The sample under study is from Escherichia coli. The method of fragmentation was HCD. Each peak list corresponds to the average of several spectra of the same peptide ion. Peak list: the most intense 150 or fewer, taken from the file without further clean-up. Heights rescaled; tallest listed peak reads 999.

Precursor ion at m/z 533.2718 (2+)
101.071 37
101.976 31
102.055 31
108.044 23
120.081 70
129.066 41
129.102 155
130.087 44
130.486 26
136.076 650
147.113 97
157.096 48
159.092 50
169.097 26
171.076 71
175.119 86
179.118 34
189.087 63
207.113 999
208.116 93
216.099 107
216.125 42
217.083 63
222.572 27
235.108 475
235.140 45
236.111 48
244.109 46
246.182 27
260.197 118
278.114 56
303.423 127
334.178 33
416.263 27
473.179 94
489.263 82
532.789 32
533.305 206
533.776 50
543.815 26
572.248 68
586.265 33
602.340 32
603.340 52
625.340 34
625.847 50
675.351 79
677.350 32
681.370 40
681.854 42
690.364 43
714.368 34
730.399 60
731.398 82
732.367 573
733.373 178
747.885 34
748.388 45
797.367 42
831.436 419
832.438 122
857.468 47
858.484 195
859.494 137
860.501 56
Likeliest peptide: AYVGWNDIK [0.99]
PTMs: none
Theoretical neutral mass: 1064.5291 Da
Backbone bonds with an ion: 6 of 8
Fragment assignments: y_1 at 147.113, y_2 at 260.197, y_4 at 489.263, y_5 at 675.351, y_6 at 732.367, y_7 at 831.436, b_2 at 235.108, b_3 at 334.178, y_1-H2O at 129.102, y_1-NH3 at 130.087, a_2 at 207.113, int. VG at 157.096, int. GW at 244.109, int. GWND at 473.179, imm(Y) at 136.076, imm(W) at 159.092, a_2 isotope at 208.116, b_2 isotope at 236.111, y_6 isotope at 733.373, y_7 isotope at 832.438